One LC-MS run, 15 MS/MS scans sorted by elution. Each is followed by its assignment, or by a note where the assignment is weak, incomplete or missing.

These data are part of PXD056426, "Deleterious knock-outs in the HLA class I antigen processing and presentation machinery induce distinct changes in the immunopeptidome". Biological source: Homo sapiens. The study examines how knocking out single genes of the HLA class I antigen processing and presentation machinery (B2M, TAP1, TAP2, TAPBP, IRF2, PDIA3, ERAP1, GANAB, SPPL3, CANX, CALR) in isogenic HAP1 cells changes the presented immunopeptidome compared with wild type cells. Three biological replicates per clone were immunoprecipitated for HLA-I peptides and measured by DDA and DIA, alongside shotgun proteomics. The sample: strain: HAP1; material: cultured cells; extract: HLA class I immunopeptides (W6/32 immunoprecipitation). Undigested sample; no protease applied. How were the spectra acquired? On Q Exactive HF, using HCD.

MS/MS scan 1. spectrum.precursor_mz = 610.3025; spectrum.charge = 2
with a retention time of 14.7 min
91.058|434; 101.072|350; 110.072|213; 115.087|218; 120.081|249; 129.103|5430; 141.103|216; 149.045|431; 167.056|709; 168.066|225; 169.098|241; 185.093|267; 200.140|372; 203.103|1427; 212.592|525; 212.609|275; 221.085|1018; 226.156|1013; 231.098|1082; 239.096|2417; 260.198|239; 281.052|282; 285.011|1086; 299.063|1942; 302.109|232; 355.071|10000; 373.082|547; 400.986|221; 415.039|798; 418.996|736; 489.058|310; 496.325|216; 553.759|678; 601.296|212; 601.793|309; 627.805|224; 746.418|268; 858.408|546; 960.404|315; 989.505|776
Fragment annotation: 260.198 is y2, 746.418 is y6, 989.505 is y8, 231.098 is b2, 960.404 is b8, 203.103 is a2, 601.296 is precursor-H2O 2+, 601.793 is precursor-NH3 2+
Best match: TENEERNSKL (confidence 0.90)
Chemical formula: C48H82N16O21
Mass error: +5.2 ppm
Intensity explained: 12%
Neutral mass: 1218.590 Da

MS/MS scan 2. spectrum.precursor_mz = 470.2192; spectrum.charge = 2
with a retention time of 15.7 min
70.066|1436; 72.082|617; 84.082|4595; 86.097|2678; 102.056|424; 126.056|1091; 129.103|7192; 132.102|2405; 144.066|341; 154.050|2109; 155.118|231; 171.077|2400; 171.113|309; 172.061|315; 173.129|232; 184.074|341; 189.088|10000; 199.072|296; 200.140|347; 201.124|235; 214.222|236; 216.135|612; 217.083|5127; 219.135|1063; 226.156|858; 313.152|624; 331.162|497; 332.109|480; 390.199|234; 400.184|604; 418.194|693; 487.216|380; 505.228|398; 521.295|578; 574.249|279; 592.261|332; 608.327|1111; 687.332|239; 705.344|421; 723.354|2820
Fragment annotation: 331.162 is b3, 418.194 is b4, 505.228 is b5, 592.261 is b6, 705.344 is b7, 217.083 is y2-H2O, 313.152 is b3-H2O, 400.184 is b4-H2O, 487.216 is b5-H2O, 574.249 is b6-H2O, 687.332 is b7-H2O, 216.135 is a2, 390.199 is a4, 84.082 is immonium K-NH3, 86.097 is immonium L/I
Best match: KDSSSSLTD (confidence 0.55); alternatively SEDSKSSSL (confidence 0.30)
Another sequence also explains some of the peaks.
Neutral mass: 938.424 Da

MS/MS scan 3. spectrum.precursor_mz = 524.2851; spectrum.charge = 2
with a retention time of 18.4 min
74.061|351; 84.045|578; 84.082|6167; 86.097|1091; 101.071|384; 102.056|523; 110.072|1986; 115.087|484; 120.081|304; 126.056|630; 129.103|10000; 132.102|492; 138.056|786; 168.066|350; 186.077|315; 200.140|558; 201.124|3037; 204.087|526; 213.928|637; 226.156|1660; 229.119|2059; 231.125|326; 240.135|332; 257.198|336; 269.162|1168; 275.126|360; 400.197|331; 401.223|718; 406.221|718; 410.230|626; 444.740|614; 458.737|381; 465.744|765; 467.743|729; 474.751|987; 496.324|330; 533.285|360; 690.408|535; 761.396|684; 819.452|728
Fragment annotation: 132.102 is y1, 269.162 is y2, 406.221 is y3, 690.408 is y6, 819.452 is y7, 410.230 is y7 2+, 474.751 is y8 2+, 229.119 is b2, 458.737 is b8 2+, 401.223 is y7-H2O 2+, 465.744 is y8-H2O 2+, 761.396 is b7-H2O, 201.124 is a2, 84.045 is immonium E-H2O, 84.082 is immonium K-NH3, 86.097 is immonium L/I, 102.056 is immonium E, 110.072 is immonium H
Best match: VEEGVKHHL (confidence 0.99)
Chemical formula: C46H74N14O14
Mass error: +4.5 ppm
Intensity explained: 53%
Neutral mass: 1046.556 Da

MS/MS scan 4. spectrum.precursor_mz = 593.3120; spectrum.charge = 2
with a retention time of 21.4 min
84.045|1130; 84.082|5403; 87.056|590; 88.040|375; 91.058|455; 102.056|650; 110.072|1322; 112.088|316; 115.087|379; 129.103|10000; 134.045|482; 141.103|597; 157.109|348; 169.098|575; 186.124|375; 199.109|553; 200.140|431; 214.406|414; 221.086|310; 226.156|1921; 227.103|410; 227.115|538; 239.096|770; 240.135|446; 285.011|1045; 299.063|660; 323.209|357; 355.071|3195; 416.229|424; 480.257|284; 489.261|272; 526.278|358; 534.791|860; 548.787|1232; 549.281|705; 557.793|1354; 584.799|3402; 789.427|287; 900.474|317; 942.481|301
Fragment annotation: 227.115 is y2, 900.474 is y7, 416.229 is b6 2+, 480.257 is b7 2+, 548.787 is b8 2+, 942.481 is b7-NH3, 584.799 is precursor-NH3 2+, 84.045 is immonium E-H2O, 102.056 is immonium E, 110.072 is immonium H, 112.088 is immonium R-NH3
Best match: REFIERQHA (confidence 0.99)
Chemical formula: C51H80N18O15
Mass error: +3.7 ppm
Intensity explained: 23%
Neutral mass: 1184.609 Da

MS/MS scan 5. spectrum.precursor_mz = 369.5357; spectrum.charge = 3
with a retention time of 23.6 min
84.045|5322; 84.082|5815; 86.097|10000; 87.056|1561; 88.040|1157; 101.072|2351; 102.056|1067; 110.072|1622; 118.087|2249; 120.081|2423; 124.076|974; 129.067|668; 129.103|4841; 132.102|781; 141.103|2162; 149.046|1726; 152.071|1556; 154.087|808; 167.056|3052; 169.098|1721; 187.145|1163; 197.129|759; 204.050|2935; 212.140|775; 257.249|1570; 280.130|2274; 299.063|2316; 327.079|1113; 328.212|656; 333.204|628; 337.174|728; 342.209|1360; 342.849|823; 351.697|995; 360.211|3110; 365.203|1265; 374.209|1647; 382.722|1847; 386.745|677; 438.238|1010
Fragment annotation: 118.087 is y1, 374.209 is b6 2+, 438.238 is b7 2+, 212.140 is b2-CH4SO, 365.203 is b6-H2O 2+, 84.045 is immonium E-H2O, 84.082 is immonium K-NH3, 86.097 is immonium L/I, 87.056 is immonium N, 101.072 is immonium Q, 102.056 is immonium E
Best match: KM[Oxidation]KETLQNV (confidence 0.90)
Chemical formula: C46H83N13O16S
Mass error: +4.6 ppm
Intensity explained: 42%
Neutral mass: 1105.585 Da

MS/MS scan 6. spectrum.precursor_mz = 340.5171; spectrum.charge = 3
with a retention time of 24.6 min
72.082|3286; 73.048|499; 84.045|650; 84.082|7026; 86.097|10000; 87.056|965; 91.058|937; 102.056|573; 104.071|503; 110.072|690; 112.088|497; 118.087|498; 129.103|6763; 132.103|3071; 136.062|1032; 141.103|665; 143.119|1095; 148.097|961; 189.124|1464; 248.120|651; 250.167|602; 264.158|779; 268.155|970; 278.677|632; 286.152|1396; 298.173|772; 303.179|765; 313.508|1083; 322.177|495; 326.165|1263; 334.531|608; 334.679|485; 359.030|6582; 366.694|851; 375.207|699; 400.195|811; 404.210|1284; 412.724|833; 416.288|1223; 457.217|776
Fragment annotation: 132.103 is y1, 189.124 is y2, 416.288 is y4, 286.152 is b2, 400.195 is b3, 457.217 is b4, 375.207 is internal M[Oxidation]KV, 72.082 is immonium V, 84.045 is immonium E-H2O, 84.082 is immonium K-NH3, 86.097 is immonium L/I, 87.056 is immonium N, 102.056 is immonium E, 112.088 is immonium R-NH3
Best match: RENGM[Oxidation]KVGL (confidence 0.99)
Chemical formula: C41H74N14O14S
Mass error: +6.4 ppm
Intensity explained: 50%
Neutral mass: 1018.529 Da

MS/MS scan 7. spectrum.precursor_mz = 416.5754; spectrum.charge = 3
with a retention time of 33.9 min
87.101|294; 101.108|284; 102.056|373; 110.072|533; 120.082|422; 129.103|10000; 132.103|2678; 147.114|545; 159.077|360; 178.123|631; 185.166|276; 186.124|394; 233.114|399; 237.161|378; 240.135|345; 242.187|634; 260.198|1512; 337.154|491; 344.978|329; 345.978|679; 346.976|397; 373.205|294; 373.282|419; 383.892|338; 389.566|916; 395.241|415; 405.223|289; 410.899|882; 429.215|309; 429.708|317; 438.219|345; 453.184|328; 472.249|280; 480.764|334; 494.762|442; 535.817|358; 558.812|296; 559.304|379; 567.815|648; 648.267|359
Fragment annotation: 132.103 is y1, 260.198 is y2, 373.282 is y3, 648.267 is b5, 438.219 is b7 2+, 494.762 is b8 2+, 558.812 is b9 2+, 242.187 is y2-H2O, 240.135 is b2-H2O, 429.215 is b7-H2O 2+, 429.708 is b7-NH3 2+, 101.108 is a1, 395.241 is precursor-CH4SO 3+, 410.899 is precursor-NH3 3+, 102.056 is immonium E
Best match: KEM[Oxidation]QDKVIKL (confidence 0.90)
Chemical formula: C54H98N14O17S
Mass error: +7.1 ppm
Intensity explained: 32%
Neutral mass: 1246.704 Da

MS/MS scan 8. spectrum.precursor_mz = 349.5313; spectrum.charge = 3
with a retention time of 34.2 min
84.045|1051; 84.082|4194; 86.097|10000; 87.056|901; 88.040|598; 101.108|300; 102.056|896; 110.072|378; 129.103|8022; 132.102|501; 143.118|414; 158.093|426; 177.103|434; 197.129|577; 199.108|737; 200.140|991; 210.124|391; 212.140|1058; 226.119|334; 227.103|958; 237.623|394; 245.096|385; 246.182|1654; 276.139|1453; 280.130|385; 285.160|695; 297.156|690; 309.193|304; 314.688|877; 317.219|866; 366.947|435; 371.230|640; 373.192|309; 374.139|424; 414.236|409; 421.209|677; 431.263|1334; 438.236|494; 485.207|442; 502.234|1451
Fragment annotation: 246.182 is y2, 371.230 is b3, 101.108 is a1, 84.045 is immonium E-H2O, 84.082 is immonium K-NH3, 86.097 is immonium L/I, 88.040 is immonium D, 102.056 is immonium E
Best match: KEIVDDTKV (confidence 0.85)
Chemical formula: C45H79N11O17
Mass error: +6.2 ppm
Intensity explained: 41%
Neutral mass: 1045.572 Da

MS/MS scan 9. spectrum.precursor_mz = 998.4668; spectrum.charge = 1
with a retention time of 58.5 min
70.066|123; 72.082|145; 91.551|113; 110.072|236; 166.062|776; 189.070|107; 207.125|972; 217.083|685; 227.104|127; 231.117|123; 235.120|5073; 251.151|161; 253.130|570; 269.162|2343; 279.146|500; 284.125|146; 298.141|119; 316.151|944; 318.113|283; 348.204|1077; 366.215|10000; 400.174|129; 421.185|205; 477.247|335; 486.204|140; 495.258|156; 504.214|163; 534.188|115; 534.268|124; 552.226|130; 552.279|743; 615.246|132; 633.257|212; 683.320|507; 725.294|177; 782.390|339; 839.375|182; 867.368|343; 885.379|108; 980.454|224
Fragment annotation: 269.162 is y2, 366.215 is y3, 495.258 is y4, 552.279 is y5, 683.320 is y6, 782.390 is y7, 217.083 is b2, 316.151 is b3, 504.214 is b5, 633.257 is b6, 867.368 is b8, 251.151 is y2-H2O, 348.204 is y3-H2O, 477.247 is y4-H2O, 534.268 is y5-H2O, 486.204 is b5-H2O, 615.246 is b6-H2O, 839.375 is a8, 980.454 is precursor-H2O, 189.070 is internal MG, 207.125 is internal PH-CO, 227.104 is internal EP, 231.117 is internal VM, 235.120 is internal PH, 284.125 is internal GEP, 318.113 is internal MGE, 421.185 is internal GEPH, 70.066 is immonium P, 72.082 is immonium V, 110.072 is immonium H
Best match: SEVMGEPHL (confidence 0.99)
Chemical formula: C42H67N11O15S
Mass error: +5.7 ppm
Intensity explained: 91%
Neutral mass: 997.460 Da

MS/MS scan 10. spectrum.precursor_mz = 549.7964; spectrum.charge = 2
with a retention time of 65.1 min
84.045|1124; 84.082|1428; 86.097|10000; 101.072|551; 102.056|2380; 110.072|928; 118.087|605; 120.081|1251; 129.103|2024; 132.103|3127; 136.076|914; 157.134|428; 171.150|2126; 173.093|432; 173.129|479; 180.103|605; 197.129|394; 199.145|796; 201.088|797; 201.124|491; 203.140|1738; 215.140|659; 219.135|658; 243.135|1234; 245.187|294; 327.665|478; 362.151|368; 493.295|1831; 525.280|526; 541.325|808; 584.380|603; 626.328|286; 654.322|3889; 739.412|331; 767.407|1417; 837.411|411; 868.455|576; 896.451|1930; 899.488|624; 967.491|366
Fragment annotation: 132.103 is y1, 203.140 is y2, 525.280 is b5, 654.322 is b6, 327.665 is b6 2+, 767.407 is b7, 896.451 is b8, 967.491 is b9, 626.328 is a6, 739.412 is a7, 868.455 is a8, 173.093 is internal AE-CO, 201.088 is internal AE, 215.140 is internal EI-CO, 243.135 is internal EI, 84.045 is immonium E-H2O, 86.097 is immonium L/I, 102.056 is immonium E
Best match: REPAAEIEAL (confidence 0.99)
Chemical formula: C47H79N13O17
Mass error: +6.0 ppm
Intensity explained: 63%
Neutral mass: 1097.578 Da

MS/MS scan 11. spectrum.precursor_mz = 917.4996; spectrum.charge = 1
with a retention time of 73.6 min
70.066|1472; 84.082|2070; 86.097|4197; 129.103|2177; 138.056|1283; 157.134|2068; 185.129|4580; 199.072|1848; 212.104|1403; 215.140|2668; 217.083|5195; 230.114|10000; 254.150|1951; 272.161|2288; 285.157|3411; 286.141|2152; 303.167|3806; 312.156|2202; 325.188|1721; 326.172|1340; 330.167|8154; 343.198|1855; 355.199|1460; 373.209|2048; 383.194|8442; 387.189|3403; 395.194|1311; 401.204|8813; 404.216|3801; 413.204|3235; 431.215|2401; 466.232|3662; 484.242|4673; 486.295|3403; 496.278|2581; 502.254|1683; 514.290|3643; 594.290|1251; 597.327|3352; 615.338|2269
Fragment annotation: 303.167 is y3, 404.216 is y4, 185.129 is b2, 272.161 is b3, 401.204 is b4, 514.290 is b5, 615.338 is b6, 285.157 is y3-H2O, 387.189 is y4-NH3, 383.194 is b4-H2O, 496.278 is b5-H2O, 597.327 is b6-H2O, 157.134 is a2, 373.209 is a4, 486.295 is a5, 199.072 is internal SE-H2O, 212.104 is internal TQ-H2O, 215.140 is internal LT, 217.083 is internal SE, 230.114 is internal TQ, 312.156 is internal LSE-H2O, 325.188 is internal LTQ-H2O, 330.167 is internal LSE, 343.198 is internal LTQ, 431.215 is internal SELT, 86.097 is immonium L/I
Best match: ALSELTQGV (confidence 0.99)
Chemical formula: C39H68N10O15
Mass error: +6.3 ppm
Intensity explained: 77%
Neutral mass: 916.492 Da

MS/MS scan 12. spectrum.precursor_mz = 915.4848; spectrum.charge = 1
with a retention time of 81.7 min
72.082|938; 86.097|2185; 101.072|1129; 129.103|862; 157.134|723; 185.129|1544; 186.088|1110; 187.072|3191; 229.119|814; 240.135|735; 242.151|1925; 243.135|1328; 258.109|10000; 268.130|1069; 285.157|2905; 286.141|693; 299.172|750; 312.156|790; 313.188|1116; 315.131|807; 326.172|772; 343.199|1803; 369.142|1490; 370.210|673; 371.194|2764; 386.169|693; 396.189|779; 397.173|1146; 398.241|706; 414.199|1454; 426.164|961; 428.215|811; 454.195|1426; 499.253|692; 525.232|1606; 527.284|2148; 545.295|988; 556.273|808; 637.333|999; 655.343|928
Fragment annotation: 545.295 is y5, 187.072 is b2, 258.109 is b3, 371.194 is b4, 499.253 is b5, 556.273 is b6, 655.343 is b7, 243.135 is y2-H2O, 527.284 is y5-H2O, 637.333 is b7-H2O, 343.199 is a4, 157.134 is internal AL-CO, 185.129 is internal AL, 186.088 is internal QG, 229.119 is internal VE, 242.151 is internal LQ, 268.130 is internal GVE-H2O, 285.157 is internal QGV, 286.141 is internal GVE, 299.172 is internal LQG, 313.188 is internal ALQ, 370.210 is internal ALQG, 398.241 is internal LQGV, 414.199 is internal QGVE, 72.082 is immonium V, 86.097 is immonium L/I, 101.072 is immonium Q
Best match: GEALQGVEL (confidence 0.99)
Chemical formula: C39H66N10O15
Mass error: +7.2 ppm
Intensity explained: 78%
Neutral mass: 914.478 Da

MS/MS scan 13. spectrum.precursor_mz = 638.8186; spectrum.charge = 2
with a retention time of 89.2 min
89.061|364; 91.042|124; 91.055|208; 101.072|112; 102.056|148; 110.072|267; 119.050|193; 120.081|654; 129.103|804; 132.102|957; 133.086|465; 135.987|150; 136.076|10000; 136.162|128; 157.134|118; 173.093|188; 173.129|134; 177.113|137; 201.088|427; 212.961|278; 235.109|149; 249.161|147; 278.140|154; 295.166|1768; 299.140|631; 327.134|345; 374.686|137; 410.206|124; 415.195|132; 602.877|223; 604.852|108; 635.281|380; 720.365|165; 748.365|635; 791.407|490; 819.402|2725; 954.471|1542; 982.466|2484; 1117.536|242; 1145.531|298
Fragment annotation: 132.102 is y1, 295.166 is y2, 415.195 is b3, 635.281 is b5, 748.365 is b6, 374.686 is b6 2+, 819.402 is b7, 410.206 is b7 2+, 982.466 is b8, 1145.531 is b9, 720.365 is a6, 791.407 is a7, 954.471 is a8, 1117.536 is a9, 235.109 is internal AY, 299.140 is internal YY-CO, 327.134 is internal YY, 102.056 is immonium E, 136.076 is immonium Y
Best match: REEGYLAYYL (confidence 0.99)
Chemical formula: C60H85N13O18
Mass error: +7.1 ppm
Intensity explained: 81%
Neutral mass: 1275.623 Da

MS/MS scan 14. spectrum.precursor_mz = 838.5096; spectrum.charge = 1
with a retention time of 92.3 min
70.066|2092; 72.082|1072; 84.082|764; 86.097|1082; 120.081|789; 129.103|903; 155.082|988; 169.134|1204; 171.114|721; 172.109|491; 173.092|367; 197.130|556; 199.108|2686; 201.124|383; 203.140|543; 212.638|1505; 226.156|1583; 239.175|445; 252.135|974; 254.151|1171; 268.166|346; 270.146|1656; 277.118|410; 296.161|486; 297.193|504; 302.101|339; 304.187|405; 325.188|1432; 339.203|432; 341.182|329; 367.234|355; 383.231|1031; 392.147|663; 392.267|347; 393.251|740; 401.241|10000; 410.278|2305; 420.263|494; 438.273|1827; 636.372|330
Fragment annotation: 203.140 is y2, 304.187 is y3, 401.241 is y4, 339.203 is b4, 438.273 is b5, 636.372 is b7, 383.231 is y4-H2O, 420.263 is b5-H2O, 410.278 is a5, 155.082 is internal GP, 169.134 is internal PV-CO, 171.114 is internal LG, 173.092 is internal TA, 197.130 is internal PV, 199.108 is internal PT, 252.135 is internal PTA-H2O, 254.151 is internal GPV, 268.166 is internal LGP, 270.146 is internal PTA, 367.234 is internal LGPV, 70.066 is immonium P, 72.082 is immonium V, 86.097 is immonium L/I
Best match: ALGPVPTAI (confidence 0.99)
Chemical formula: C39H67N9O11
Mass error: +7.5 ppm
Intensity explained: 73%
Neutral mass: 837.502 Da

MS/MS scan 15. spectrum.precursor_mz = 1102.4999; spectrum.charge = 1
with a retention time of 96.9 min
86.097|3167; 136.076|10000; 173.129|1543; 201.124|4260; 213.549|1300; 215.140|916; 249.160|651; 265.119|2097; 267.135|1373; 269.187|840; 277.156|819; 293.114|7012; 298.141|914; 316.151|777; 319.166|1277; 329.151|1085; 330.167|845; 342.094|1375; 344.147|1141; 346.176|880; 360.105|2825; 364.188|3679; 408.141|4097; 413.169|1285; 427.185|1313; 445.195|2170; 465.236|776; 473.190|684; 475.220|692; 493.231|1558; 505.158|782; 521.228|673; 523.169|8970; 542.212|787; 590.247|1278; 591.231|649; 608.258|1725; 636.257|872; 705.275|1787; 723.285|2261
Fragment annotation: 267.135 is y2, 201.124 is b2, 364.188 is b3, 493.231 is b4, 608.258 is b5, 723.285 is b6, 475.220 is b4-H2O, 590.247 is b5-H2O, 705.275 is b6-H2O, 173.129 is a2, 465.236 is a4, 215.140 is internal IT, 249.160 is internal LY-CO, 265.119 is internal YE-CO, 277.156 is internal LY, 293.114 is internal YE, 330.167 is internal DIT, 342.094 is internal EDD-H2O, 344.147 is internal DDI, 360.105 is internal EDD, 408.141 is internal YED, 445.195 is internal DDIT, 473.190 is internal EDDI, 521.228 is internal LYED, 523.169 is internal YEDD, 86.097 is immonium L/I, 136.076 is immonium Y
Best match: SLYEDDITF (confidence 0.99)
Chemical formula: C50H71N9O19
Mass error: +5.4 ppm
Intensity explained: 84%
Neutral mass: 1101.493 Da